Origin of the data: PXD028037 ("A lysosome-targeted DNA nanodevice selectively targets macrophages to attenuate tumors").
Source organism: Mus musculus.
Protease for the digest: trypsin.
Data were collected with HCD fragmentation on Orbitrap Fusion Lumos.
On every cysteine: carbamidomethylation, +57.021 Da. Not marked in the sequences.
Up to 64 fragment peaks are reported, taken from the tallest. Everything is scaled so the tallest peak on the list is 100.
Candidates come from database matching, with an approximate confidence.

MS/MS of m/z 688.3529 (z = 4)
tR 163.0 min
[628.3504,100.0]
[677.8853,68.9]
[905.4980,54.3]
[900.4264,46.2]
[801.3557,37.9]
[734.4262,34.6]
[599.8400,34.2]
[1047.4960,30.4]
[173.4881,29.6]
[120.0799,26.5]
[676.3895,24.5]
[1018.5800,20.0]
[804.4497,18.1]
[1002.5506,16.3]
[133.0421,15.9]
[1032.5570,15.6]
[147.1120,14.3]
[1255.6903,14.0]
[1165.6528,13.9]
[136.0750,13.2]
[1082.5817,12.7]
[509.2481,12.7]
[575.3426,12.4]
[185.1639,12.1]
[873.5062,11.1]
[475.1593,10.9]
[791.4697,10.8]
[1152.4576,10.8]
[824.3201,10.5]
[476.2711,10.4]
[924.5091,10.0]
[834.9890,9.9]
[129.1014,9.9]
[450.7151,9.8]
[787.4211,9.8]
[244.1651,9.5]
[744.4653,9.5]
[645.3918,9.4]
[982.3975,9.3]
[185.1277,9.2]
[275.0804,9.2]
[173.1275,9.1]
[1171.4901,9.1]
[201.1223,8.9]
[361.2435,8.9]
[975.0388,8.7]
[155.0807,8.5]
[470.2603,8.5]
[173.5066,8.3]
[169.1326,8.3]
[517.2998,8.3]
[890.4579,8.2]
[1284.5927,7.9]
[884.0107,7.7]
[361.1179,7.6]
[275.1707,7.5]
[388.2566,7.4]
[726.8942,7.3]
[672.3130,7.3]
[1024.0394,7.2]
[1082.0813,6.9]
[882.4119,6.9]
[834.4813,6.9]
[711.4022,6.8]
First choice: GGCEAIVDTGTSLLVGPVEEVKELQK and a sodium ion in place of a proton (+21.982 Da), position not fixed by the fragments
Posterior probability: 0.90
Matched peaks:
[628.3504,100.0] = y11 2+
[677.8853,68.9] = y12 2+
[905.4980,54.3] = unknown
[900.4264,46.2] = unknown
[801.3557,37.9] = unknown
[734.4262,34.6] = y13 2+
[599.8400,34.2] = y10 2+
[1047.4960,30.4] = unknown
[173.4881,29.6] = unknown
[120.0799,26.5] = unknown
[676.3895,24.5] = unknown
[1018.5800,20.0] = unknown
[804.4497,18.1] = unknown
[1002.5506,16.3] = y8
[133.0421,15.9] = immonium C(cam)
[1032.5570,15.6] = y19 2+
[147.1120,14.3] = y1
[1255.6903,14.0] = y11
[1165.6528,13.9] = unknown
[136.0750,13.2] = unknown
[1082.5817,12.7] = y20 2+ 13C
[509.2481,12.7] = unknown
[575.3426,12.4] = unknown
[185.1639,12.1] = unknown
[873.5062,11.1] = y7
[475.1593,10.9] = b5
[791.4697,10.8] = unknown
[1152.4576,10.8] = b12-H2O
[824.3201,10.5] = b8
[476.2711,10.4] = unknown
[924.5091,10.0] = unknown
[834.9890,9.9] = y15 2+ 13C
[129.1014,9.9] = y1-H2O
[450.7151,9.8] = unknown
[787.4211,9.8] = unknown
[244.1651,9.5] = unknown
[744.4653,9.5] = y6
[645.3918,9.4] = y5
[982.3975,9.3] = b10
[185.1277,9.2] = internal AI
[275.0804,9.2] = b3
[173.1275,9.1] = internal SL-CO
[1171.4901,9.1] = unknown
[201.1223,8.9] = internal SL
[361.2435,8.9] = unknown
[975.0388,8.7] = unknown
[155.0807,8.5] = internal GP
[470.2603,8.5] = unknown
[173.5066,8.3] = unknown
[169.1326,8.3] = unknown
[517.2998,8.3] = y4
[890.4579,8.2] = unknown
[1284.5927,7.9] = unknown
[884.0107,7.7] = unknown
[361.1179,7.6] = internal CEA
[275.1707,7.5] = y2
[388.2566,7.4] = y3
[726.8942,7.3] = unknown
[672.3130,7.3] = unknown
[1024.0394,7.2] = y19-NH3 2+
[1082.0813,6.9] = y20 2+
[882.4119,6.9] = unknown
[834.4813,6.9] = y15 2+
[711.4022,6.8] = unknown